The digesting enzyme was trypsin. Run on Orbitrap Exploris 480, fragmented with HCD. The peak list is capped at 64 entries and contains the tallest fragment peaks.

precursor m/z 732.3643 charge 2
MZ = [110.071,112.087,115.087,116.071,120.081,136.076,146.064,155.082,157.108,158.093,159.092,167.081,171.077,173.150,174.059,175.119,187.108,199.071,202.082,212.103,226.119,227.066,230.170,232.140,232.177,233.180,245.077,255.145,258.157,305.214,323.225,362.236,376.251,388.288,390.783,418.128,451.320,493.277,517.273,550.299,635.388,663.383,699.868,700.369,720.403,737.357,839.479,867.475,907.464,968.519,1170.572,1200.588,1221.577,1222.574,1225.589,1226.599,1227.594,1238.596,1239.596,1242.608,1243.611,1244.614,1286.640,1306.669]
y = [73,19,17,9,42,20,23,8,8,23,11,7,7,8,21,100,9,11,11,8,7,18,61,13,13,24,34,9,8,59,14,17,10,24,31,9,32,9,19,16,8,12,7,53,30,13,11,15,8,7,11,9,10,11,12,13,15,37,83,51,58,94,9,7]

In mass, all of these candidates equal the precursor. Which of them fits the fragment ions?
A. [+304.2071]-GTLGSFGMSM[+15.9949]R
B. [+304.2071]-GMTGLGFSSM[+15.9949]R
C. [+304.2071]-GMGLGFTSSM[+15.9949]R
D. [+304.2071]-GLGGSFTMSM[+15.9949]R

Candidate C. Number of matched b and y ions: 3 for A, 4 for B, 8 for C and 2 for D.

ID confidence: almost certain
Interpreted peaks:
175.119  y1
305.214  cleaved tag
700.369  precursor-CH4SO++
120.081  immonium F
720.403  b5
158.093  y1-NH3
112.087  immonium R-NH3
362.236  b1
550.299  b3
867.475  b6
737.357  y7-CH4SO
663.383  b4
839.479  a6
493.277  b2
907.464  y9-CH4SO
635.388  a4
258.157  y2-CH4SO
157.108  y1-H2O
968.519  b7